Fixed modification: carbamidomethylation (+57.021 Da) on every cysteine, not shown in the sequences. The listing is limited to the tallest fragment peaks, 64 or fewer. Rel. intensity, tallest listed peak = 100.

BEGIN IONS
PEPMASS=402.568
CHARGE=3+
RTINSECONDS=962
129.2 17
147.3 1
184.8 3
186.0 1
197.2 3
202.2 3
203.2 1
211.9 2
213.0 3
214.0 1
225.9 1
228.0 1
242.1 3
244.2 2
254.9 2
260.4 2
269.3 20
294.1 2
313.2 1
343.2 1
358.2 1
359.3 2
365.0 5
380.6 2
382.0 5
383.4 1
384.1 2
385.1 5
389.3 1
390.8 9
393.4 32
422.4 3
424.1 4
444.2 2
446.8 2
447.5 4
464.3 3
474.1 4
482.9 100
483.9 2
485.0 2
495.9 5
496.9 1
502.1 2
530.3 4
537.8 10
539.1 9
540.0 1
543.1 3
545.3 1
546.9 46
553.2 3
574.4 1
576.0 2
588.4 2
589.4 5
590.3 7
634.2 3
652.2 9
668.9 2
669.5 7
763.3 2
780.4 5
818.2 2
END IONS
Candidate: IKALQDDKFK
Match probability: 99%
Modifications: none
Calculated mass: 1204.6816 Da
Share of listed intensity explained: 60%
Source protein: Glutamate synthase (NADH) large subunit (C8U37_10539, A0A2T5IMV9)
Order not shown by the fragments: A3-L4
Fragment ions: 129.2: y1-18, 242.1: b2, 269.3: y4^2+ or b5-17^2+, 294.1: y2, 390.8: y6^2+, 422.4: y3, 482.9: y8^2+, 530.3: b9^2+, 537.8: y9-18^2+, 546.9: y9^2+, 652.2: y5, 669.5: b6, 780.4: y6

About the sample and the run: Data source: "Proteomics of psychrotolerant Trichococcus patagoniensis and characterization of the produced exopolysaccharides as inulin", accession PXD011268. organism=Trichococcus patagoniensis. Conditions of this sample: strain: DSM 18806T; material: cells; treatment: growth at 30 °C; extract: French press lysate, in-gel tryptic digest; fraction: gel slice d. Enzyme used for proteolysis: trypsin. Instrument: LTQ Orbitrap, CID. Fragment m/z values are accurate only to about 0.5.